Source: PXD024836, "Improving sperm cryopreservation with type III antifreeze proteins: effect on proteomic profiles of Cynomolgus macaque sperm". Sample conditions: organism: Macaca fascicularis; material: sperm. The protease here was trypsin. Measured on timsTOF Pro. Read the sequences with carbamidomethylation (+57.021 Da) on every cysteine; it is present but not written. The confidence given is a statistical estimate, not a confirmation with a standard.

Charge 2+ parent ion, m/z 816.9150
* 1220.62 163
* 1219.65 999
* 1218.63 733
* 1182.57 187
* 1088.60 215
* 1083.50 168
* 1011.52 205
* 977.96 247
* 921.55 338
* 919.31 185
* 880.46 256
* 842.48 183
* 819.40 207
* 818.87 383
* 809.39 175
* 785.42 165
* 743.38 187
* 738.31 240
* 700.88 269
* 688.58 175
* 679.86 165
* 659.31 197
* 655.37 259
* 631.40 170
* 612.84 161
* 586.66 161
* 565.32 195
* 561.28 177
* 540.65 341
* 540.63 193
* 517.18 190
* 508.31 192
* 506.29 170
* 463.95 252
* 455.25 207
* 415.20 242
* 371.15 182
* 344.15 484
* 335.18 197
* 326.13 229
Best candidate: NTQAPLELMAEFLR [uncertain, 50%]; alternatively DVLSGGEKQRIGM(ox)AR [outside chance, 10%]
Observed mass: 1631.815 Da
Annotation (top candidate): b3 = 344.15, b4 = 415.20, y12-NH3(2+) = 700.88